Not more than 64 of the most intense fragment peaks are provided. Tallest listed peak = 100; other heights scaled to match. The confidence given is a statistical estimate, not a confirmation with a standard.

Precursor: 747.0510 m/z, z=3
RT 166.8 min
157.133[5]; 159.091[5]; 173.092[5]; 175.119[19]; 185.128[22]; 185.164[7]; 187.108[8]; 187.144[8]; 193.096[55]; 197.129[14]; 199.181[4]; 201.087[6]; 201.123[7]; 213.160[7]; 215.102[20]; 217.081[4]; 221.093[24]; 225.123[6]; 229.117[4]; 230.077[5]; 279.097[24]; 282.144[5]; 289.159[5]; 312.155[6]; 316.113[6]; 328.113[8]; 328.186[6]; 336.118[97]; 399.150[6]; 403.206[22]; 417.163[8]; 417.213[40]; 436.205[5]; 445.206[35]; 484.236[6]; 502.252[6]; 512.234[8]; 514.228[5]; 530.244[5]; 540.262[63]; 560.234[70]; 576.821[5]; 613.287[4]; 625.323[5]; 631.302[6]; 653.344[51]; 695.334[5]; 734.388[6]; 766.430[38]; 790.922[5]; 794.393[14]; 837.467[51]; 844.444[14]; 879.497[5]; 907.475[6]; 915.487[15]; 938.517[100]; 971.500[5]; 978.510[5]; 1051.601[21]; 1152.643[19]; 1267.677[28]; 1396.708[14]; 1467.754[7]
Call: [Gln->pyro-Glu]-QIGYDVLAEDTITALLHNNR
How sure: confident, 99%
Mods: cyclisation to pyroglutamate on the N-terminus
Monoisotopic mass: 2238.1281 Da
Matched intensity: 84%
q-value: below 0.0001
Species: Mus musculus
Measured neutral mass: 2238.131 Da
Stretches of unproven order: Q1-I2
Peak identities: 157.133 = int LA-CO, 173.092 = int TA, 175.119 = y1, 185.128 = int LA, 185.164 = int VL-CO, 187.108 = int DV-CO, 193.096 = int GY-CO, 197.129 = a2, 201.087 = int AE, 213.160 = int VL, 215.102 = int DV, 217.081 = int DT, 221.093 = int GY, 225.123 = b2, 279.097 = int YD, 282.144 = b3, 289.159 = y2, 316.113 = int AED, 328.186 = int DVL, 336.118 = int GYD, 403.206 = y3, 417.163 = int AEDT, 417.213 = a4, 445.206 = b4, 540.262 = y4, 560.234 = b5, 576.821 = y10++, 653.344 = y5, 734.388 = y13++, 766.430 = y6, 790.922 = y14++, 837.467 = y7, 938.517 = y8, 1051.601 = y9, 1152.643 = y10, 1267.677 = y11, 1396.708 = y12, 1467.754 = y13

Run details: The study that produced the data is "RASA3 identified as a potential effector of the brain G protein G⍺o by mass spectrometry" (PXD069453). This one is from Mus musculus. Experimental condition: material: whole brain lysate immunoprecipitate; treatment: anti-Gαo IP, GTPγS; dose: 100 µM nucleotide; extract: gel plug in-gel tryptic digest. The protease used was trypsin. The instrument was Q Exactive Plus, and the fragmentation method was HCD.